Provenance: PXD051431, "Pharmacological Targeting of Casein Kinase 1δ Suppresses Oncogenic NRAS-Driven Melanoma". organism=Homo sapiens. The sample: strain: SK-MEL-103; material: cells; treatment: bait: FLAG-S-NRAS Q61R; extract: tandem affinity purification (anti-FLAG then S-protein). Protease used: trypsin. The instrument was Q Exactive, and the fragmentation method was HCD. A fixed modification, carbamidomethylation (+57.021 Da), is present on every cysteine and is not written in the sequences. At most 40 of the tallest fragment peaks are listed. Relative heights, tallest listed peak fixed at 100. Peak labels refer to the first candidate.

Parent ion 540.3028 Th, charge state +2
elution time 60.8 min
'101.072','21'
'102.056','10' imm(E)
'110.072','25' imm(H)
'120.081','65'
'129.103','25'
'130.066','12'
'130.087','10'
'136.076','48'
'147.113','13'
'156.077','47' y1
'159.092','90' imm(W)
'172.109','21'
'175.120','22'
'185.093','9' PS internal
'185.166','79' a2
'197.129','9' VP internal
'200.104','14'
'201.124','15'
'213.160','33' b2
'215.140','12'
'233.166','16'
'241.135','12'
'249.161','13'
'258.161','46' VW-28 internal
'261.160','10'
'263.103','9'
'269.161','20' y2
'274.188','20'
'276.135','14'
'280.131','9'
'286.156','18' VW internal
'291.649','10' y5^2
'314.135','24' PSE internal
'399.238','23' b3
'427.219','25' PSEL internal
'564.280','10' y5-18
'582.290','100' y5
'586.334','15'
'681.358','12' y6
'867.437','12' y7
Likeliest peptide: LVWVPSELH (confidence 99%)
Chemical formula: C52H78N12O13
Calculated mass: 1078.5811 Da
Precursor error: +9.2 ppm
Backbone bonds with an ion: 5 of 8
Taxon: Homo sapiens
Cleavage: one end was not made by the enzyme
Order not shown by the fragments: L1-V2, P5-E7